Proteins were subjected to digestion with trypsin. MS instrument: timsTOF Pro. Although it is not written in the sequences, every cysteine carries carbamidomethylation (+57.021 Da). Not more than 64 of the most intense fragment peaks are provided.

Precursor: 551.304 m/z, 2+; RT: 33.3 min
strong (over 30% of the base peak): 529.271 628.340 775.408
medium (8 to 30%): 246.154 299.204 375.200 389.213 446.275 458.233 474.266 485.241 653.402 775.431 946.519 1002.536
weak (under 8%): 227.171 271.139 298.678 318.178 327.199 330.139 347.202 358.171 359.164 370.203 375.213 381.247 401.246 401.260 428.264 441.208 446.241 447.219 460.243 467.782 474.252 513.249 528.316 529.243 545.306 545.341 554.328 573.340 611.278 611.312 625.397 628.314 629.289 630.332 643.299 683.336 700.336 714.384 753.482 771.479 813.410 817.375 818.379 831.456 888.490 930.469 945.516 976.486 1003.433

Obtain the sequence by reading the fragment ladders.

Precursor (2+) at m/z 551.304: neutral mass 1100.593 Da.

With water plus a proton (19.018) as the starting point, the y ladder from the C-terminus reads:
y2 246.154: +227.136 = a gap that may be A + R, or L/I + N, or Q + V (this step gives no order)
y4 458.233: +212.079 = a gap that may be D + P (this step gives no order)
y5 529.271: +71.038 = A
y6 628.340: +99.069 = V
y7 775.408: +147.068 = F
y8 888.490: +113.082 = L/I
y9 945.516: +57.026 = G
y10 1002.536: +57.020 = G
The whole peptide (MH+) lies 99.06 above the last y ion, matching V

Take a proton (1.007) as the start and read the b series from the N-terminus:
b? 327.199: +326.192 = a gap, left open
b? 474.266: +147.067 = F
b? 573.340: +99.074 = V

These singly charged ions give only part of the sequence: VGGLFVA[gap 212.079][gap 227.136]. Read L as L or I.

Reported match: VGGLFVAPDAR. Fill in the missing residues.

Gap 212.079 -> PD (212.080)
Gap 227.136 -> AR (227.138)
Whole peptide: calculated 1100.598 Da, measured 1100.593.

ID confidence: almost certain
Assignments:
- 775.408: y7
- 529.271: y5
- 628.340: y6
- 458.233: y4
- 474.266: b5
- 1002.536: y10
- 299.204: a4
- 446.275: a5
- 246.154: y2
- 375.200: int. GGLF
- 327.199: b4
- 945.516: y9
- 318.178: int. GLF
- 441.208: y4-17
- 888.490: y8
- 611.312: y6-17
- 573.340: b6
- 545.341: a6